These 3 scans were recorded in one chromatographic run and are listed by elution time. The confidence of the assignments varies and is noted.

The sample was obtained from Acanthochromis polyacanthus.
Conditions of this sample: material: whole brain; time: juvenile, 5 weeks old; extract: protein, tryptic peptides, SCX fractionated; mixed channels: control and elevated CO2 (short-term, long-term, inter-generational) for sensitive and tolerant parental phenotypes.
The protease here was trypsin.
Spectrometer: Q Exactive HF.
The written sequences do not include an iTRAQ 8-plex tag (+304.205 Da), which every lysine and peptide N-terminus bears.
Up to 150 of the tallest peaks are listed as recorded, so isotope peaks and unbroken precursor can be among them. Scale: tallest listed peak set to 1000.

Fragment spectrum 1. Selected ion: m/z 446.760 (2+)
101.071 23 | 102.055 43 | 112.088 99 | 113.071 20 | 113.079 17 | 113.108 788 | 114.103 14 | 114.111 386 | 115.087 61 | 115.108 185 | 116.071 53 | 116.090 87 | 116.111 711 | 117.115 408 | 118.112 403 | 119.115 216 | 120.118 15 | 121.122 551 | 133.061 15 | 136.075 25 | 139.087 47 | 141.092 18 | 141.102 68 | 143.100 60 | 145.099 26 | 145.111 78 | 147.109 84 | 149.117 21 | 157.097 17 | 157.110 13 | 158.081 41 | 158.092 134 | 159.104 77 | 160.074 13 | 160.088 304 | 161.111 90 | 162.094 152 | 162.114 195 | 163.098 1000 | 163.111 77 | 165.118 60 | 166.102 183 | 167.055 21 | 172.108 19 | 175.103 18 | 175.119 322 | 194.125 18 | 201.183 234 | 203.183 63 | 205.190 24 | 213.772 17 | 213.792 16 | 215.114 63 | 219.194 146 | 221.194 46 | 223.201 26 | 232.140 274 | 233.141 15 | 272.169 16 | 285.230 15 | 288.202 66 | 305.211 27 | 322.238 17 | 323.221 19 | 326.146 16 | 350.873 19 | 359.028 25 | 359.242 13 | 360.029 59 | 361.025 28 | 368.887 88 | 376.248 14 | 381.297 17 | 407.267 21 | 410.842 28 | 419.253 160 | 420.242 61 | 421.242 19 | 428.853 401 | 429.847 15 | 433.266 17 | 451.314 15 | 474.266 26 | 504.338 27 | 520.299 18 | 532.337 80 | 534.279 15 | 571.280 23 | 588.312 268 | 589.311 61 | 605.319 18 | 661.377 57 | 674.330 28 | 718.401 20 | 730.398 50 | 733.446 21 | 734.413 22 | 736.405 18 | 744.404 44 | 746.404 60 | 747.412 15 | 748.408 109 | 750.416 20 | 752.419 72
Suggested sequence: not identified
Neutral mass: 891.505 Da

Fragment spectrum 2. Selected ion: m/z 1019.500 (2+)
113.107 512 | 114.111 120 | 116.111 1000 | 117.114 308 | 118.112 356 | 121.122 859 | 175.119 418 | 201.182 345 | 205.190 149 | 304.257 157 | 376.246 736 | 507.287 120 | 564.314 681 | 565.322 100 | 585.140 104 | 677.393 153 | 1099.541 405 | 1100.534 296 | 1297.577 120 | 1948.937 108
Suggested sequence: unassigned
Neutral mass: 2036.985 Da

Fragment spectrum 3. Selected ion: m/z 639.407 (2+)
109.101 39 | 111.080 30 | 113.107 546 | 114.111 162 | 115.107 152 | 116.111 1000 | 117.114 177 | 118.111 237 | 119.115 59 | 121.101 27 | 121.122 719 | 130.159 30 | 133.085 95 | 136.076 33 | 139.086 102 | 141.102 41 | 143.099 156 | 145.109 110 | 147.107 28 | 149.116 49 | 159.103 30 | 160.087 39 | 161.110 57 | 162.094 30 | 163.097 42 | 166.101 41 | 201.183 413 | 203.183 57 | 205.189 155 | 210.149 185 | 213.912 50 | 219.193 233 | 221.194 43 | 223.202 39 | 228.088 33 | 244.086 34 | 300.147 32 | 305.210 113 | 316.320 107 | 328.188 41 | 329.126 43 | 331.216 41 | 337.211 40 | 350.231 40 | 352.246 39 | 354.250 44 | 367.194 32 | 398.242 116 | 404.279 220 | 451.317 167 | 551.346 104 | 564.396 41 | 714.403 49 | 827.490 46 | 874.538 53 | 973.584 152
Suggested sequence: unidentified
Neutral mass: 1276.799 Da